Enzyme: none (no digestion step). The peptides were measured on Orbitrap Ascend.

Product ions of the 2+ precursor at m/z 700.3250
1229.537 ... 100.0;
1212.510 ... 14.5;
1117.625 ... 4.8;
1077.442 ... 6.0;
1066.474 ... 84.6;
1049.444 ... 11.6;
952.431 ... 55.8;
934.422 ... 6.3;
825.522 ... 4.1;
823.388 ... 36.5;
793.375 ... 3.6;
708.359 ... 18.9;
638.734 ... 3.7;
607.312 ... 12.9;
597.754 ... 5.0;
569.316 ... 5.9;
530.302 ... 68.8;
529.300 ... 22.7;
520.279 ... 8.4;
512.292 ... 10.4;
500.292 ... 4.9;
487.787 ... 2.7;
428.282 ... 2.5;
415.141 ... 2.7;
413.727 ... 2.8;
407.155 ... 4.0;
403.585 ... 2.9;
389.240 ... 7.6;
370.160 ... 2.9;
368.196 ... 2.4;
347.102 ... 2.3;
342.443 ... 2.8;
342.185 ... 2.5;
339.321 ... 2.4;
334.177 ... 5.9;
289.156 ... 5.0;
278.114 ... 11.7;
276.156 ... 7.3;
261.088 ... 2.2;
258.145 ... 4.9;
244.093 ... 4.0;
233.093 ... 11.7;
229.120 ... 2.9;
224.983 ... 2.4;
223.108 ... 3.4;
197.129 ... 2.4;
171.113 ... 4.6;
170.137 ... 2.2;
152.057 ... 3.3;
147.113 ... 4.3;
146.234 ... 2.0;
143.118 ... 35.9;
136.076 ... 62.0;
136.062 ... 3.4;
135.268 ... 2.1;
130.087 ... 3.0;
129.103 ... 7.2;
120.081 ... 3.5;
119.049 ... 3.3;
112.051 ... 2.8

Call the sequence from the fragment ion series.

For the precursor at m/z 700.3250 in charge state 2+, the neutral mass is 1398.635 Da.

We read the y series from the C-terminus, starting from water plus a proton (19.018):
y1 147.113: +128.095 = K
y2 276.156: +129.043 = E
y3 389.240: +113.084 = L/I
y4 520.279: +131.039 = M
y5 607.312: +87.033 = S
y6 708.359: +101.047 = T
y7 823.388: +115.029 = D
y8 952.431: +129.043 = E
y9 1066.474: +114.043 = N
y10 1229.537: +163.063 = Y
MH+ minus the last y ion: 170.11 = a gap consistent with A + V, or G + L/I

From the N-terminus, the b series, with one proton (1.007) as its origin:
b2 171.113: +170.106 = a gap consistent with A + V, or G + L/I
b3 334.177: +163.064 = Y

So far the sequence reads <gap 170.106>YNEDTSMLEK, with masses in place of the unread parts. Each L may be isoleucine.

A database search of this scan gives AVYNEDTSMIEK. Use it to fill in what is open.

170.106 = AV (calculated 170.106)
Total: 1398.634 Da calculated, 1398.635 Da from the precursor.

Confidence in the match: firm, 99%
Matched peaks: 147.113 is y1; 276.156 is y2; 389.240 is y3; 520.279 is y4; 607.312 is y5; 708.359 is y6; 823.388 is y7; 952.431 is y8; 1066.474 is y9; 1229.537 is y10; 171.113 is b2; 334.177 is b3; 129.103 is y1-H2O; 130.087 is y1-NH3; 258.145 is y2-H2O; 934.422 is y8-H2O; 1049.444 is y9-NH3; 1212.510 is y10-NH3; 143.118 is a2; 244.093 is int. NE; 278.114 is int. YN; 407.155 is int. YNE; 136.076 is imm Y